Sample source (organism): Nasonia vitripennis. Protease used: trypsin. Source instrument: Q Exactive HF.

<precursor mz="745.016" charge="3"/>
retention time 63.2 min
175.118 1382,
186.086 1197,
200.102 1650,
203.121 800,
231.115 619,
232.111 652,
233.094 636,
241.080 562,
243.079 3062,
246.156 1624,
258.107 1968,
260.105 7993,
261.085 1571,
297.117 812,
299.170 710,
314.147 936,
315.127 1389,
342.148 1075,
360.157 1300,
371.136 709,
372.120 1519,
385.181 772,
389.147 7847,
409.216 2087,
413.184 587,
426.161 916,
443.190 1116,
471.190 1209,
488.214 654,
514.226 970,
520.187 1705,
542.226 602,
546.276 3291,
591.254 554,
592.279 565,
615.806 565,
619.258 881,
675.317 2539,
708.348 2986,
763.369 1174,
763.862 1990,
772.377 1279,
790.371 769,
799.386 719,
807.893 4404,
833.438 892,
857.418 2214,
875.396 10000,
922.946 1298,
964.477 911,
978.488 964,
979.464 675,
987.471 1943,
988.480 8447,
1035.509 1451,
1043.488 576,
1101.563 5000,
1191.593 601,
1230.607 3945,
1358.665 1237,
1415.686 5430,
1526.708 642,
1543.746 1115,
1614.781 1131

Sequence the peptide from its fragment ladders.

A neutral mass of 2232.026 Da follows from the precursor at m/z 745.016 with charge 3+.

y ladder, read from the C-terminal end, beginning with water plus a proton (19.018):
y1 175.118: +156.100 = R
y2 246.156: +71.038 = A
y3 409.216: +163.060 = Y
y4 546.276: +137.060 = H
y5 675.317: +129.041 = E
y7 875.396: +200.079 = a gap that fits A + E (order open)
y8 988.480: +113.084 = L/I
y9 1101.563: +113.083 = L/I
y10 1230.607: +129.044 = E
y12 1415.686: +185.079 = a gap that fits A + N, or G + Q (order open)
y13 1543.746: +128.060 = Q
y14 1614.781: +71.035 = A
MH+ exceeds the last y ion by 618.25, corresponding to an unassigned stretch

Start at 1.007 (a proton) and follow the b series from the N-terminus:
b2 260.105: +259.098 = a gap that fits C(+57.02) + V, or M + Q (order open)
b3 389.147: +129.042 = E
b4 520.187: +131.040 = M
b5 619.258: +99.071 = V

Sequence with mass gaps: (259.098 Da)EMVAQ(185.079 Da)ELL(200.079 Da)EHYAR. Leu and Ile weigh the same, so both are written L.

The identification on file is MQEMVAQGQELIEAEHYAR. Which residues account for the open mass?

259.098 = MQ (calculated 259.099)
185.079 = GQ (calculated 185.080)
200.079 = EA (calculated 200.080)
The whole peptide comes to 2232.030 Da, against 2232.026 measured.

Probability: 99%
Peak annotations: y1 at 175.12; y2 at 246.16; y3 at 409.22; y4 at 546.28; y5 at 675.32; y7 at 875.40; y8 at 988.48; y9 at 1101.56; y10 at 1230.61; y10 2+ at 615.81; y12 at 1415.69; y12 2+ at 708.35; y13 at 1543.75; y13 2+ at 772.38; y14 at 1614.78; y14 2+ at 807.89; y16 2+ at 922.95; y17 2+ at 987.47; b2 at 260.11; b3 at 389.15; b4 at 520.19; b5 at 619.26; y13-NH3 at 1526.71; y13-H2O 2+ at 763.37; y13-NH3 2+ at 763.86; y14-NH3 2+ at 799.39; b2-NH3 at 243.08; b3-H2O at 371.14; b3-NH3 at 372.12; a2 at 232.11; int QG at 186.09; int AQ at 200.10; int MV-CO at 203.12; int MV at 231.12; int QE at 258.11; int GQE-H2O at 297.12; int VAQ at 299.17; int QGQ at 314.15; int GQE at 315.13; int EMV-H2O at 342.15; int EMV at 360.16; int AQGQ at 385.18; int QGQE at 443.19; int QEMV at 488.21
Another precursor seems to contribute: ADIGVAMGIAGSDVSK, charge 2, m/z 745.88; its peaks: y9 at 833.44; y10 at 964.48; y11 at 1035.51; y13 at 1191.59